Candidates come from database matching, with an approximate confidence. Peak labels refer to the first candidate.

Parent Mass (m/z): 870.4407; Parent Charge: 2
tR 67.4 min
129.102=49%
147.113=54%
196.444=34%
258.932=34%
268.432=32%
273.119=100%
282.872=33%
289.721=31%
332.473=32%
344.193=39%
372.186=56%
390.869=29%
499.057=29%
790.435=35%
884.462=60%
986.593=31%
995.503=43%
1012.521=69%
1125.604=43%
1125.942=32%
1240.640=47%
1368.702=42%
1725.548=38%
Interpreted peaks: 147.11 y1; 884.46 y8; 1012.52 y9; 1125.60 y10; 1240.64 y11; 1368.70 y12; 273.12 b3; 372.19 b4; 129.10 y1-H2O; 995.50 y9-NH3; 344.19 a4
First choice: ASNVQDIQGHMEAVIK
Posterior probability: 0.90
Runners-up: none
Formula: C73H122N22O25S | Precursor error: -0.2 ppm | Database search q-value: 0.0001 | Protein match: Neoverrucotoxin subunit beta-like (LOC115571480, A0A671Y352) | Position in protein: 158-173 | Protein's organism: Sparus aurata | Measured neutral mass: 1738.867 Da

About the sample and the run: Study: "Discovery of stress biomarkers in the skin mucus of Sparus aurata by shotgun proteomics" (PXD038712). Species of origin: Sparus aurata. The sample: material: skin mucus; treatment: hypoxia. Protein digestion was performed with trypsin. Measurements were performed with Q Exactive as the instrument.